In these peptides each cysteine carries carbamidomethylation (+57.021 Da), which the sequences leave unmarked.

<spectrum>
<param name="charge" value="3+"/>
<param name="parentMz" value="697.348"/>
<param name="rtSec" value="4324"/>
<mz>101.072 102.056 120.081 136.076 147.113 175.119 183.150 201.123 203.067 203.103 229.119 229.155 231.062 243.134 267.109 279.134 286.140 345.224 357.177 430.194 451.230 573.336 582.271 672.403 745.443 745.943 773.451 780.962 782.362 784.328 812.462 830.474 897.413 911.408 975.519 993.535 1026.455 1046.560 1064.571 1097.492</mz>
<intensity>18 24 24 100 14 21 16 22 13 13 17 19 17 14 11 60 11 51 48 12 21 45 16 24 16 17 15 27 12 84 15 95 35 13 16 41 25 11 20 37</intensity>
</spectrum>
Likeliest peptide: HEAIMSDLEAYGTVIDGLR - confident, 99%
Intensity explained: 71%
Bond coverage: 13 of 18
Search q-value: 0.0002
From protein: Spectrin alpha chain, non-erythrocytic 1-like (LOC116308157, A0A6P8J9G7)
Residues: 935-953
Neutral mass: 2089.022 Da
Residues the ladder does not order: H1-E2, A3-I4, S6-D7, I15-D16, G17-L18
What each peak is: 102.06 = immonium E | 136.08 = immonium Y | 175.12 = y_1 | 201.12 = internal TV | 203.07 = internal SD | 229.12 = internal DL | 243.13 = internal LE | 267.11 = b_2 | 286.14 = internal IDG | 345.22 = y_3 | 451.23 = b_4 | 573.34 = y_5 | 582.27 = b_5 | 672.40 = y_6 | 773.45 = y_7 | 784.33 = b_7 | 812.46 = y_8-H2O | 830.47 = y_8 | 897.41 = b_8 | 975.52 = y_9-H2O | 993.54 = y_9 | 1026.46 = b_9 | 1046.56 = y_10-H2O | 1064.57 = y_10 | 1097.49 = b_10

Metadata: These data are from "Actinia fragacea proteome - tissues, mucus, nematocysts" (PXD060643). Source organism: Actinia fragacea. Sample details: extract: SDT buffer protein extract, trypsin digest. Digest: trypsin. Setup: Q Exactive HF, HCD.